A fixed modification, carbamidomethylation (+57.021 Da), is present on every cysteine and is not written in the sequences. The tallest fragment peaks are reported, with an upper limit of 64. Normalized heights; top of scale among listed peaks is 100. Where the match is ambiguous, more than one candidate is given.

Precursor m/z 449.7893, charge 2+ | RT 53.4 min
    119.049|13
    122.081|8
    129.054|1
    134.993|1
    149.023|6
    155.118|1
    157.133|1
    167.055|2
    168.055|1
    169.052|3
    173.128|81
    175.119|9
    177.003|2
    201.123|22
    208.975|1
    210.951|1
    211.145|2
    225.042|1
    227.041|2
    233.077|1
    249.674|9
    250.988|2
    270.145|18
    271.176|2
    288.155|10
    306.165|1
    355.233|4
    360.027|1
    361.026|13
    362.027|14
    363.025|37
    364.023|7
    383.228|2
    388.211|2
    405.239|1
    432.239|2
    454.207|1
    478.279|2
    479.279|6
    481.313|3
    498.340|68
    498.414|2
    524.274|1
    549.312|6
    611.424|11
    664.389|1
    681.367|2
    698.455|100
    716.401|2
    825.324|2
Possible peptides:
1. SLSLPILR (fairly confident)
Mods: none
Mass error: -0.8 ppm
Taxon: Homo sapiens
Measured neutral mass: 897.564 Da
Order taken from the database: S1-L2, P5-L7
Assigned peaks: 173.128 -> a2, 175.119 -> y1, 201.123 -> b2, 211.145 -> int. LP, 249.674 -> y4^2+, 270.145 -> b3-H2O, 271.176 -> y2-NH3, 288.155 -> b3, 383.228 -> b4-H2O, 481.313 -> y4-NH3, 498.340 -> y4, 611.424 -> y5, 698.455 -> y6

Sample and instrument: The sample was sourced from Homo sapiens. The protease used was trypsin. Fragmentation technique: HCD.